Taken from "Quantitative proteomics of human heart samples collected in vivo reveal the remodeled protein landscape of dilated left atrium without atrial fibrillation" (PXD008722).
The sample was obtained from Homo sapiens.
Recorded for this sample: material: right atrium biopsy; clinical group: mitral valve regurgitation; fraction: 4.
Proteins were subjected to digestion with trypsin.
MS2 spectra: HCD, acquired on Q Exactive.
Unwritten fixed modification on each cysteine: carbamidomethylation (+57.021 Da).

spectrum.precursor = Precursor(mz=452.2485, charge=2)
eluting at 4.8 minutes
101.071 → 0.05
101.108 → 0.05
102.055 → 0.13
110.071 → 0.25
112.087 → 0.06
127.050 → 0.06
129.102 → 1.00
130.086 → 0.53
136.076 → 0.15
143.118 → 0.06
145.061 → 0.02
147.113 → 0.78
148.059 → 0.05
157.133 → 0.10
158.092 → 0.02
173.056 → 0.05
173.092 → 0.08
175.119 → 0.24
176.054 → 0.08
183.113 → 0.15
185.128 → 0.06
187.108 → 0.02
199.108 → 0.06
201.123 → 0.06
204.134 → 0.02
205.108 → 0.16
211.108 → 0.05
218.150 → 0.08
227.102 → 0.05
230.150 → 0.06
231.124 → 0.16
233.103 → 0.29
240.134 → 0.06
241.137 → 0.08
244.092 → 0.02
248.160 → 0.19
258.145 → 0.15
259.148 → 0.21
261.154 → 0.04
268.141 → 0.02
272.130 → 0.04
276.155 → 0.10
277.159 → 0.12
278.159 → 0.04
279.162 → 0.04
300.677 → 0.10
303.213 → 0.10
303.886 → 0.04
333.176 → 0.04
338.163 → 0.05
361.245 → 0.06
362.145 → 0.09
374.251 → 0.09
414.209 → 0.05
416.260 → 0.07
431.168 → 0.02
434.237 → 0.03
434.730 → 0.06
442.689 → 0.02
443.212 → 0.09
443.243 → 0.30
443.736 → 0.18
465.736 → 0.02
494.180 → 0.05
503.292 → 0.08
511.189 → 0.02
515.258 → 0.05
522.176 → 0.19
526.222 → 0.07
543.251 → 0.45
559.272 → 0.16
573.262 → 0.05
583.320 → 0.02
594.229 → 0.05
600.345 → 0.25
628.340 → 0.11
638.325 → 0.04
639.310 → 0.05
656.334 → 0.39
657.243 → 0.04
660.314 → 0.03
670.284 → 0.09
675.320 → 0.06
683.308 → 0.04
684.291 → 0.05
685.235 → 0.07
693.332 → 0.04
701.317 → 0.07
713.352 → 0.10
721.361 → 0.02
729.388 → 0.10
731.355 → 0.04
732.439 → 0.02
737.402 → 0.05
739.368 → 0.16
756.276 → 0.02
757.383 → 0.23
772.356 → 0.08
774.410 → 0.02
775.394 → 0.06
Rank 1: QREELTK - more likely than not
Precursor neutral mass: 902.482 Da
Annotated peaks:
  101.071 a1
  101.108 imm K
  102.055 imm E
  112.087 imm R-NH3
  129.102 y1-H2O
  130.086 y1-NH3
  147.113 y1
  230.150 y2-H2O
  248.160 y2
  268.141 b2-NH3
  272.130 b4 2+
  361.245 y3
  414.209 b3
  443.243 parent-H2O 2+
  443.736 parent-NH3 2+
  515.258 a4
  526.222 b4-NH3
  543.251 b4
  628.340 a5
  638.325 b5-H2O
  639.310 b5-NH3
  656.334 b5
  729.388 a6
  739.368 b6-H2O
  757.383 b6